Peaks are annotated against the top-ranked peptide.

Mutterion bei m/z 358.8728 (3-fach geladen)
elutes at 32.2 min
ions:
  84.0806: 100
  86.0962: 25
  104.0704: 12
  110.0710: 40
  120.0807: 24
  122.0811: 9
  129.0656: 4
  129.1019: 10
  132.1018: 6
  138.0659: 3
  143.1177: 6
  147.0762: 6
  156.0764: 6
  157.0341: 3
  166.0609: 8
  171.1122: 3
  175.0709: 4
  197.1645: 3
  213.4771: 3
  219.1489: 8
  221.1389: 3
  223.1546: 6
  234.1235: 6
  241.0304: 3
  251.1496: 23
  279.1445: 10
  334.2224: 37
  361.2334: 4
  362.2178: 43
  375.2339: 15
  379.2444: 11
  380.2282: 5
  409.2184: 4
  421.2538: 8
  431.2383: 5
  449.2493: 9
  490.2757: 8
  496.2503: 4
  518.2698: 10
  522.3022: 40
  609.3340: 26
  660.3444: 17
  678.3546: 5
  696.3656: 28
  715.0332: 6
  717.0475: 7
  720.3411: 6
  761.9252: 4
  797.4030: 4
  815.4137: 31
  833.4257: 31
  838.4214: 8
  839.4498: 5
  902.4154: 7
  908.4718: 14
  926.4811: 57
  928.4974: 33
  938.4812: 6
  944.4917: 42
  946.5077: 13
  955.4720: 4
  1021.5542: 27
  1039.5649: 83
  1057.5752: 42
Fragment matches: y1 132.10, y3 375.23, y4 522.30, y5 609.33, y6 696.37, y7 833.43, y8 946.51, b3 379.24, y6-H2O 678.35, y7-H2O 815.41, y8-H2O 928.50, b3-H2O 361.23, b3-NH3 362.22, b4-NH3 449.25, b7-NH3 839.45, b8-NH3 926.48, internal SS-CO 147.08, internal SS 175.07, internal IH-CO 223.15, internal IH 251.15, immonium K-NH3 84.08, immonium L/I 86.10, immonium H 110.07, immonium F 120.08
ID: KIHSSFRSL
Chance of being right: 99%
Elemental formula: C48H79N15O13 | Monoisotopic mass: 1073.5982 Da | Precursor error: -1.5 ppm | Cleavages seen: 7 of 8 | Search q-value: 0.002 | Protein's organism: Homo sapiens | Neutral mass: 1073.597 Da | Residues whose order the peaks leave open: R7-S8

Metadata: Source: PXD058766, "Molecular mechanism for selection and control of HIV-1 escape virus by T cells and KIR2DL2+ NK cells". The study covers Homo sapiens and Human immunodeficiency virus 1. Conditions of this sample: strain: CD4.221-C*12:02; material: B lymphoblastoid cells; treatment: HIV-1 NL4-3 infection; genotype: virus wild type; time: 3 days post infection; extract: HLA class I peptides (W6/32 immunoprecipitation); fraction: even fraction pool. No digest: the peptides were measured without adding a protease. Run on Q Exactive HF.